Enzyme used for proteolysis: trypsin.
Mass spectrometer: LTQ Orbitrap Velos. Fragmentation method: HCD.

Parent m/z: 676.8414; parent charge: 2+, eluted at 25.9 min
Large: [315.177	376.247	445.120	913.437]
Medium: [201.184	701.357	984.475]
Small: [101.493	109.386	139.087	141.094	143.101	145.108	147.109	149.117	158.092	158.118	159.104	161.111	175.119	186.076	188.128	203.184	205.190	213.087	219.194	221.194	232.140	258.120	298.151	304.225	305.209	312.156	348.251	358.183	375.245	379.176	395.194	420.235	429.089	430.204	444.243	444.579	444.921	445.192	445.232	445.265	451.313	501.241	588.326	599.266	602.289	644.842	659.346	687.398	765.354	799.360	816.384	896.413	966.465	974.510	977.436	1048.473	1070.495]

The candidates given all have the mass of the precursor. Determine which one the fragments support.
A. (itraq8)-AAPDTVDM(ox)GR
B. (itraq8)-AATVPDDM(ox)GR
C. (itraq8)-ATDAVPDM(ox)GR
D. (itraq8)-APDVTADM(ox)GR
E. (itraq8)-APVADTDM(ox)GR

D; (itraq8)-APDVTADM(ox)GR.

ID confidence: very strong
Ions assigned: 158.09 y1-NH3 | 175.12 y1 | 232.14 y2 | 305.21 cleaved tag | 315.18 y3-CH4SO | 348.25 a1 | 376.25 b1 | 379.18 y3 | 430.20 y4-CH4SO | 501.24 y5-CH4SO | 588.33 b3 | 602.29 y6-CH4SO | 644.84 parent-CH4SO++ | 687.40 b4 | 701.36 y7-CH4SO | 765.35 y7 | 816.38 y8-CH4SO | 913.44 y9-CH4SO | 974.51 b7 | 977.44 y9